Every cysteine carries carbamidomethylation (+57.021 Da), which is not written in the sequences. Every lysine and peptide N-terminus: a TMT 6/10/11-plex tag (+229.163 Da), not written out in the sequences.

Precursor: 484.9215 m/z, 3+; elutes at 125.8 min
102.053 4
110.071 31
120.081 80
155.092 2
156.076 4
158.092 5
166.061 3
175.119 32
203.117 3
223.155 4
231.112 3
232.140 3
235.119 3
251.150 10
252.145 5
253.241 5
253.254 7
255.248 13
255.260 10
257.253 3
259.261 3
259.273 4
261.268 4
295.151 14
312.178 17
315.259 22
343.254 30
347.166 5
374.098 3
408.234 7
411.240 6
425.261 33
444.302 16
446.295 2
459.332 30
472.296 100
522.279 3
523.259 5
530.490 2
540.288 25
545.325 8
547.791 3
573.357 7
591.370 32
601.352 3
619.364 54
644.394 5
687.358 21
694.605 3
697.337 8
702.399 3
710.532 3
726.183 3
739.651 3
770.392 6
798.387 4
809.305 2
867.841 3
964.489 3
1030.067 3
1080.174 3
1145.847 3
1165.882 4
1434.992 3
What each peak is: E immonium 102.053 | H immonium 110.071 | F immonium 120.081 | y1-17 158.092 | y1 175.119 | int. LH-28 223.155 | int. LH 251.150 | y2-17 295.151 | y2 312.178 | a1 315.259 | b1 343.254 | y3-17 408.234 | y3 425.261 | a2 444.302 | b2 472.296 | y4-18 522.279 | y4-17 523.259 | y4 540.288 | a3 591.370 | b3-18 601.352 | b3 619.364 | y5 687.358 | b4-64 702.399 | y6-64 770.392
Best hit: IEFM[Oxidation]FDLHR
Match confidence: 0.99
Elemental formula: C64[13C]4H102N15[15N]O17S
Precursor error: -0.5 ppm
Intensity explained: 74%
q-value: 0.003
Protein's organism: Mytilus galloprovincialis

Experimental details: Taxon: Mytilus galloprovincialis. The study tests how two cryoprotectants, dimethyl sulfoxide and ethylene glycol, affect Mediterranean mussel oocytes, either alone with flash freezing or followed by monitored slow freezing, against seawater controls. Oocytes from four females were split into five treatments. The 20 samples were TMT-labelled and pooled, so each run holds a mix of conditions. Sample details: material: oocytes; multiplexed conditions: seawater control, DMSO 1.5 M, ethylene glycol 1.5 M, each cryoprotectant with flash freezing or monitored slow freezing; fraction: 7. The proteins had been digested by trypsin. Source instrument: LTQ Orbitrap Elite.